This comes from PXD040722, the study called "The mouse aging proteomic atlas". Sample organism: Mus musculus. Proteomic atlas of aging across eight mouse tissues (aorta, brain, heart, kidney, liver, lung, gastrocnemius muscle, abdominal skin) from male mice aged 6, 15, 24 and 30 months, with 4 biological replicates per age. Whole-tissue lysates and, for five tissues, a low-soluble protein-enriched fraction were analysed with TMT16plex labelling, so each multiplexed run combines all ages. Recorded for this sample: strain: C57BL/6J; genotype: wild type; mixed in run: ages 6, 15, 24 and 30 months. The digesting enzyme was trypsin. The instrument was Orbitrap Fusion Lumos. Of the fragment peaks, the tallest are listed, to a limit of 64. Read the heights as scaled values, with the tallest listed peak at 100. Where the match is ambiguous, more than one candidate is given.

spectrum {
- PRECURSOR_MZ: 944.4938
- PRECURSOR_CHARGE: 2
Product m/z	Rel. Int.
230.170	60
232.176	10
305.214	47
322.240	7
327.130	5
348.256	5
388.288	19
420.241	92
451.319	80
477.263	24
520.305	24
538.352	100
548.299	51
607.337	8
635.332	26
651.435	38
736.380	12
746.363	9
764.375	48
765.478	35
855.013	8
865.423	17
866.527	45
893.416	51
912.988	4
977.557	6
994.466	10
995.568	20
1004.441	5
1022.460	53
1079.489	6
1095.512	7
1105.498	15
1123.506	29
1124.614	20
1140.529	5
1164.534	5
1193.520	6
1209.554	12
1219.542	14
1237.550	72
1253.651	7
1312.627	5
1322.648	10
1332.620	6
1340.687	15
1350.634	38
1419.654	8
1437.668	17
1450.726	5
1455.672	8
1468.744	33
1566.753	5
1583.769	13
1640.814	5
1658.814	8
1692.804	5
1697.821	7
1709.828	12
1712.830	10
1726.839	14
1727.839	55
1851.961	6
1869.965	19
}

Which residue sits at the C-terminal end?
Lysine (K).

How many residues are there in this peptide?
Its length is 12 residues.

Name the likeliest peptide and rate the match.
[TMTpro]-DGASEEETNLSK[TMTpro], probability 99%

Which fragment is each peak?
cleaved tag (305.214) | b1 (420.241) | y1 (451.319) | b2 (477.263) | a3 (520.305) | y2 (538.352) | b3 (548.299) | a4 (607.337) | b4 (635.332) | y3 (651.435) | a5 (736.380) | b5-H2O (746.363) | b5 (764.375) | y4 (765.478) | a6 (865.423) | y5 (866.527) | b6 (893.416) | y6-H2O (977.557) | a7 (994.466) | y6 (995.568) | b7-H2O (1004.441) | b7 (1022.460) | a8 (1095.512) | b8-H2O (1105.498) | b8 (1123.506) | y7 (1124.614) | a9 (1209.554) | b9-H2O (1219.542) | b9 (1237.550) | y8 (1253.651) | b10-H2O (1332.620) | y9 (1340.687) | b10 (1350.634) | b11-H2O (1419.654) | b11 (1437.668) | y11-H2O (1450.726) | y11 (1468.744)